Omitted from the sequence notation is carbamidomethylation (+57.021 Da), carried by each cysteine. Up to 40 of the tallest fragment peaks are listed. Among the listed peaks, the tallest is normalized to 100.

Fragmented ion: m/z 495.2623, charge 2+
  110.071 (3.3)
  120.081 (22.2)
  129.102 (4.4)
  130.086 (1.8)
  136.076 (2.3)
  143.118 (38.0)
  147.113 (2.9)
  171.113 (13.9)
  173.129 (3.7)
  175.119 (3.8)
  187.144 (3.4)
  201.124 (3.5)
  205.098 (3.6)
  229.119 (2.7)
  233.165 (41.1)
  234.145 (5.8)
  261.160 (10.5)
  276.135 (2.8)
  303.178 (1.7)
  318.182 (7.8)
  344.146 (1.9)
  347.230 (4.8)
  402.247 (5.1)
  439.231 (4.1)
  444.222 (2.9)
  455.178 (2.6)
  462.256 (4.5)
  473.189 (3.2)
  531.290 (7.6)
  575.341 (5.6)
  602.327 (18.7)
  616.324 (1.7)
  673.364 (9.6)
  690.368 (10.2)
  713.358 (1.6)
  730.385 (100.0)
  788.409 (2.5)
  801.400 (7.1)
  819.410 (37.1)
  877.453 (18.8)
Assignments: {"147.11": "y1 +K", "234.15": "y2 +S", "347.23": "y3 +L", "462.26": "y4 +D", "575.34": "y5 +L", "690.37": "y6 +D", "819.41": "y7 +E", "171.11": "b2 +AV", "129.10": "y1-H2O", "130.09": "y1-NH3", "801.40": "y7-H2O", "143.12": "a2", "344.15": "int(VED)", "473.19": "int(EDLD)"}
Candidate: AVEDLDLSK (very strong)
Monoisotopic mass: 988.5077 Da
Error: +2.4 ppm
Matched intensity: 33%
Cleavages seen: 7 of 8
Neutral mass: 988.510 Da
Order taken from the database: A1-V2
Further peaks fit a co-eluting peptide: LFGAAEVQR, 2+, precursor 495.77. Ions: y1 175.12, b2 261.16, y2 303.18, b3 318.18, y3 402.25, y4 531.29, y5 602.33, y6 673.36, y7 730.39, y8 877.45

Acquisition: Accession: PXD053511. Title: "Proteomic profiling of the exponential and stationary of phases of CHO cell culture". Species sampled: Cricetulus griseus. The sample: strain: CHO-K1GS (non-antibody producing); material: cell pellet; medium: CD FortiCHO with 4 mM L-glutamine; treatment: cycloheximide before harvest; dose: 100 µg/ml for 5 min; time: 96 h (exponential phase). Proteins were subjected to digestion with trypsin. Spectra were recorded on Orbitrap Eclipse using HCD fragmentation.